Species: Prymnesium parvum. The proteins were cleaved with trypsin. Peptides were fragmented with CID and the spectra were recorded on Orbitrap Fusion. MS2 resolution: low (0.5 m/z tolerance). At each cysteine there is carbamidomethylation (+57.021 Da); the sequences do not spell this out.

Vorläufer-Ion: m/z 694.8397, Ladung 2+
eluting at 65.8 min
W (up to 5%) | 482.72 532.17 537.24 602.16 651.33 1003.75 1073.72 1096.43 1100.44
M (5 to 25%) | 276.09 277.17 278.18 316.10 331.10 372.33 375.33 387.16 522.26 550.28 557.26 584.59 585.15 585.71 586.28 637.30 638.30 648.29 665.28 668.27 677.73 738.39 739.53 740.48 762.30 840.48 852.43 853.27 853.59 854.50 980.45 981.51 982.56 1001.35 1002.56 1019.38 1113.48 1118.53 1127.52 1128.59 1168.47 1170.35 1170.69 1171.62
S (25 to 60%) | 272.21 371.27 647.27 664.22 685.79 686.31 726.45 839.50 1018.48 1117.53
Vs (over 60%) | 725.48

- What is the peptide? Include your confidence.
  * GEEAYNPSGIVPR (0.99)

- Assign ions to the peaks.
  272.21 y2+ | 371.27 y3+ | 725.48 y7+ | 839.50 y8+ | 1002.56 y9+ | 1073.72 y10+ | 537.24 y10++ | 316.10 b3+ | 387.16 b4+ | 550.28 b5+ | 664.22 b6+ | 1018.48 b10+ | 1117.53 b11+ | 532.17 b5-H2O+ | 647.27 b6-NH3+ | 1001.35 b10-NH3+ | 1100.44 b11-NH3+ | 522.26 a5+ | 686.31 precursor-H2O++ | 372.33 y3+ isotope | 648.29 b6-NH3+ isotope | 665.28 b6+ isotope | 726.45 y7+ isotope | 840.48 y8+ isotope | 1003.75 y9+ isotope | 1019.38 b10+ isotope | 1118.53 b11+ isotope

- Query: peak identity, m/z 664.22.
  The ion b6+ accounts for m/z 664.22: the first 6 residues (GEEAYN), charge 1+.

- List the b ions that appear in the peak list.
  b3, b4, b5, b6, b10 and b11.

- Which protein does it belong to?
  Delta-aminolevulinic acid dehydratase (AB1Y20_021214, A0AB34JJ04), residues 152 to 164.

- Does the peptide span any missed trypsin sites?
  No missed sites.